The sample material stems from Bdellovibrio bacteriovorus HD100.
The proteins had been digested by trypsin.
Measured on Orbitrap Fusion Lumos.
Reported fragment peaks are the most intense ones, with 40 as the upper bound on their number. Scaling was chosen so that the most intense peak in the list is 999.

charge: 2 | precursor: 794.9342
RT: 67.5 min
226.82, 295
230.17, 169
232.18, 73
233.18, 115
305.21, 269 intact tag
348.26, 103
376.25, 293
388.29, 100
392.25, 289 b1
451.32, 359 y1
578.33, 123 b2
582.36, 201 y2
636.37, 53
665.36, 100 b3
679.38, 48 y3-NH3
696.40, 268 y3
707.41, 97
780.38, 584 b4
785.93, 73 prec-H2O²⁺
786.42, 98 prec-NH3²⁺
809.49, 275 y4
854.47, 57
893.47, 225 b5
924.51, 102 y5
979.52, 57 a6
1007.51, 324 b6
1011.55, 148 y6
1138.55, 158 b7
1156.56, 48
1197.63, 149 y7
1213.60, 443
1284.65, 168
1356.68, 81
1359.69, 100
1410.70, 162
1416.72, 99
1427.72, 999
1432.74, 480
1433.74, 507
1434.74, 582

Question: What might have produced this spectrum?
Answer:
#1 [+304.2071]-SWSDLNMK[+304.2071] [almost certain, 99%]

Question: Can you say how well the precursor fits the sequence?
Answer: The theoretical value, m/z 794.9361, yields a relative error of -2.4 ppm.

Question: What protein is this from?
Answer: Soluble ligand binding domain-containing protein (Bd3283, Q6MI86), residues 104 to 111.